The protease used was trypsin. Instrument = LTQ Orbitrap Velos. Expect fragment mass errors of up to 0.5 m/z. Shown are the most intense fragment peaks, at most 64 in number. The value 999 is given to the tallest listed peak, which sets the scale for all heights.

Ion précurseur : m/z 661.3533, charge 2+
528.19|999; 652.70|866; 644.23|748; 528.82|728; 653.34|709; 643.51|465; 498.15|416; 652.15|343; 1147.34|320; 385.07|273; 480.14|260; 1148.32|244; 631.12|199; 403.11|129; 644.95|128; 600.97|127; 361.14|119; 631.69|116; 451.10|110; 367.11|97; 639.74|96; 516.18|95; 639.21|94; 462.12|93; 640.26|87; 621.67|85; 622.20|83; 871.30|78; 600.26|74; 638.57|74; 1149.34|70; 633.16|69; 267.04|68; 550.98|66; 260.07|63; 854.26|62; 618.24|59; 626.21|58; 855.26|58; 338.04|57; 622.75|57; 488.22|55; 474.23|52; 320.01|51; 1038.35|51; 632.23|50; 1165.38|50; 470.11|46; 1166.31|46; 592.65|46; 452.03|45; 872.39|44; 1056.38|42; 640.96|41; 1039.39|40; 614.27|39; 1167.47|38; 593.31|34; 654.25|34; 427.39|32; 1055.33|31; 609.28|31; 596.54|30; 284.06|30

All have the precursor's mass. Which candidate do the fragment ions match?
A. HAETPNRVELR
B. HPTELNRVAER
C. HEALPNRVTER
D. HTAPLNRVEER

C, i.e. HEALPNRVTER. Series b and y, matched ions: 4 for A, 3 for B, 8 for C and 2 for D.

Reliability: strong, 95%
Peaks accounted for: 267.04 [b2], 320.01 [b3-H2O], 338.04 [b3], 451.10 [b4], 452.03 [b4 isotope], 528.19 [y9++], 644.23 [b6-H2O], 652.70 [precursor-H2O++], 1147.34 [b10], 1148.32 [b10 isotope]